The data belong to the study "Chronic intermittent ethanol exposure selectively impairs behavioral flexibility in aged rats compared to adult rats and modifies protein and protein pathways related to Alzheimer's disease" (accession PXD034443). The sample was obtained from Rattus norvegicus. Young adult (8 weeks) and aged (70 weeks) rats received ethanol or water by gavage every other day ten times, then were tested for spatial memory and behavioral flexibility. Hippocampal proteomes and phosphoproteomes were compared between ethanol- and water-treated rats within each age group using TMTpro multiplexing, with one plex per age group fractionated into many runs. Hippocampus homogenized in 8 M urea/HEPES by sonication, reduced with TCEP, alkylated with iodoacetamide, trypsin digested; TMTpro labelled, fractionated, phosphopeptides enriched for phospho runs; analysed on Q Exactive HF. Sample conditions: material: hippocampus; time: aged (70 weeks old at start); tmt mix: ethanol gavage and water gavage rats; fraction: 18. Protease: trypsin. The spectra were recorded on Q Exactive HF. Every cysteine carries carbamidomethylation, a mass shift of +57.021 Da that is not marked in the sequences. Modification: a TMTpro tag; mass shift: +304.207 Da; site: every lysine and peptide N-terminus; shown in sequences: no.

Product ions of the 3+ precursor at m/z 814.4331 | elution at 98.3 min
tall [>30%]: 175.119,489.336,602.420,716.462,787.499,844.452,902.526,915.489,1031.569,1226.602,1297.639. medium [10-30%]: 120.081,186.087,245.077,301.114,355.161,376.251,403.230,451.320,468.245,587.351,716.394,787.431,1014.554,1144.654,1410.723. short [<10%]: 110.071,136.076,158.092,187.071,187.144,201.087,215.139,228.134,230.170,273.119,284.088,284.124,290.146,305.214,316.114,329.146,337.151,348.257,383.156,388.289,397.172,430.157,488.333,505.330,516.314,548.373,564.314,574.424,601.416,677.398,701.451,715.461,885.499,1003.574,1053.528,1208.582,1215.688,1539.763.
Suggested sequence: ALINADELAN(-17.03)DVAGAEALLDR
Assignment confidence: 0.75
Neutral mass: 2440.277 Da
Fragment matches: 158.092 -> y1-NH3, 175.119 -> y1, 186.087 -> internal NA, 187.071 -> internal AD, 201.087 -> internal AE, 228.134 -> internal IN, 245.077 -> internal DE, 273.119 -> y2-NH3, 284.088 -> internal AN(-17.03)D, 290.146 -> y2, 301.114 -> internal NAD, 305.214 -> cleaved tag, 316.114 -> internal ADE, 329.146 -> internal AGAE, 348.257 -> a1, 376.251 -> b1, 383.156 -> internal AN(-17.03)DV, 397.172 -> internal LAN(-17.03)D, 403.230 -> y3, 430.157 -> internal NADE, 489.336 -> b2, 516.314 -> y4, 574.424 -> a3, 587.351 -> y5, 602.420 -> b3, 716.394 -> y6, 716.462 -> b4, 787.431 -> y7, 787.499 -> b5, 844.452 -> y8, 885.499 -> b6-NH3, 902.526 -> b6, 915.489 -> y9, 1003.574 -> a7, 1014.554 -> y10, 1031.569 -> b7, 1144.654 -> b8, 1208.582 -> y12-H2O, 1215.688 -> b9, 1226.602 -> y12, 1297.639 -> y13, 1410.723 -> y14, 1539.763 -> y15